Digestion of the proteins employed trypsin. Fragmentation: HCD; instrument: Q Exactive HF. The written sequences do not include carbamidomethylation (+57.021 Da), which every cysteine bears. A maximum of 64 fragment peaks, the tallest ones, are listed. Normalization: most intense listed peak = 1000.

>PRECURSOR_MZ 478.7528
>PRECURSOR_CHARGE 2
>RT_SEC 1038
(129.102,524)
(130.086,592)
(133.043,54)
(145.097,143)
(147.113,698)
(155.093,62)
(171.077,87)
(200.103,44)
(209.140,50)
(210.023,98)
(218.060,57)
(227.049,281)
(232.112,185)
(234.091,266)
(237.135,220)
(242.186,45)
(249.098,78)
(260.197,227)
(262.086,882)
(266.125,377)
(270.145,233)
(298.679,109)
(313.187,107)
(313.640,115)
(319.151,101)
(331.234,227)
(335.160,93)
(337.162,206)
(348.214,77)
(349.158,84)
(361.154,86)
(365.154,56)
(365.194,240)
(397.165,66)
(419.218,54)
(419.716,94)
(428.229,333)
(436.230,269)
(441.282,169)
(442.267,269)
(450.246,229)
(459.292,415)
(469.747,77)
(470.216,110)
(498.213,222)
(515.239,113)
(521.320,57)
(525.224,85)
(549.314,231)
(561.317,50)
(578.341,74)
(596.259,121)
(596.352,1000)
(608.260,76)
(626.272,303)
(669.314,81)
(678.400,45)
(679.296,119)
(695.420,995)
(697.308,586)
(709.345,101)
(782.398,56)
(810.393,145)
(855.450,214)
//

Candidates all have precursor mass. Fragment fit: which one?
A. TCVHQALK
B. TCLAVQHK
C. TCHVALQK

A (TCVHQALK).

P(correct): 99%
Peak labels: 129.10 y(1)-H2O, 130.09 y(1)-NH3, 133.04 imm(C(cam)), 147.11 y(1), 200.10 int. QA, 209.14 int. VH-CO, 234.09 a(2), 237.14 int. VH, 242.19 y(2)-H2O, 260.20 y(2), 262.09 b(2), 266.13 int. HQ, 298.68 y(5)^2, 313.19 int. QAL, 313.64 b(5)^2, 331.23 y(3), 337.16 int. HQA, 348.21 y(6)^2, 349.16 b(6)^2, 361.15 b(3), 365.19 int. VHQ, 397.17 int. CVH, 419.72 y(7)-NH3^2, 428.23 y(7)^2, 436.23 int. VHQA, 441.28 y(4)-H2O, 442.27 y(4)-NH3, 450.25 int. HQAL, 459.29 y(4), 469.75 prec-H2O^2, 470.22 a(4), 498.21 b(4), 525.22 int. CVHQ, 596.35 y(5), 608.26 b(5)-H2O, 626.27 b(5), 669.31 a(6), 678.40 y(6)-NH3, 679.30 b(6)-H2O, 695.42 y(6), 697.31 b(6), 782.40 a(7), 810.39 b(7), 855.45 y(7)